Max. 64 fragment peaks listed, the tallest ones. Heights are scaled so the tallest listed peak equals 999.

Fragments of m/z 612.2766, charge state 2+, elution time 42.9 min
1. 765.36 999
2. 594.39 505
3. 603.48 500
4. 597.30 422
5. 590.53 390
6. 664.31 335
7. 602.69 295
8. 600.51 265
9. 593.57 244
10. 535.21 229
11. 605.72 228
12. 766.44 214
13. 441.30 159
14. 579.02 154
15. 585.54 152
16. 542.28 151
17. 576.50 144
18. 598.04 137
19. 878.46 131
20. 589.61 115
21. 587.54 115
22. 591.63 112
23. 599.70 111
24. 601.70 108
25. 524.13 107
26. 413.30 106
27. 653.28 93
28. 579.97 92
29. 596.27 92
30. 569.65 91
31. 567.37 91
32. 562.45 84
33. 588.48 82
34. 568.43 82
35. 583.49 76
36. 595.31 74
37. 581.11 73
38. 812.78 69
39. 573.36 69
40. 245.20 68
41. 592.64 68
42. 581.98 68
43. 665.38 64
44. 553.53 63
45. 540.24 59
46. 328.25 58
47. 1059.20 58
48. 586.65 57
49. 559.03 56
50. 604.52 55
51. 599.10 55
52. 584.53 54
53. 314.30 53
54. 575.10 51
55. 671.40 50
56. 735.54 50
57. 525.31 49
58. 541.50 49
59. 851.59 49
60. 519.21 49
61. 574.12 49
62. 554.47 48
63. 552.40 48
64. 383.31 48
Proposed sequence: ESEITEDC[+57.0215]LK [fairly confident, 90%]
Modified residues: carbamidomethylation on C8
Share of listed intensity explained: 33%
Cleavages seen: 4 of 9
Protein match: Ribosome-recycling factor (frr, O51147)
Organism: Borreliella burgdorferi
Precursor neutral mass: 1222.539 Da
Order not shown by the fragments: E1-E3, D7-K10
Ion assignments: 535.21 y4, 664.31 y5, 765.36 y6, 383.31 y6++, 878.46 y7, 328.25 b3-H2O, 441.30 b4-H2O, 542.28 b5-H2O, 671.40 b6-H2O, 603.48 precursor-H2O++, 665.38 y5 iso1, 766.44 y6 iso1

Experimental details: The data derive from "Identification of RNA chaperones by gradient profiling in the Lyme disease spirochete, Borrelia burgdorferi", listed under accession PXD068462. The sample comes from Borreliella burgdorferi. Gradient profiling of Borrelia burgdorferi lysate on a glycerol gradient to find RNA-binding proteins that co-sediment with small RNAs and nascent mRNAs. Proteins in each gradient fraction of one lysate were identified by label-free LC-MS/MS; candidate proteins were then tested for RNA chaperone activity in vitro. Peptides were produced with trypsin as the protease. Data were collected with CID fragmentation on LTQ Orbitrap Velos. MS2 resolution: low (0.5 m/z tolerance).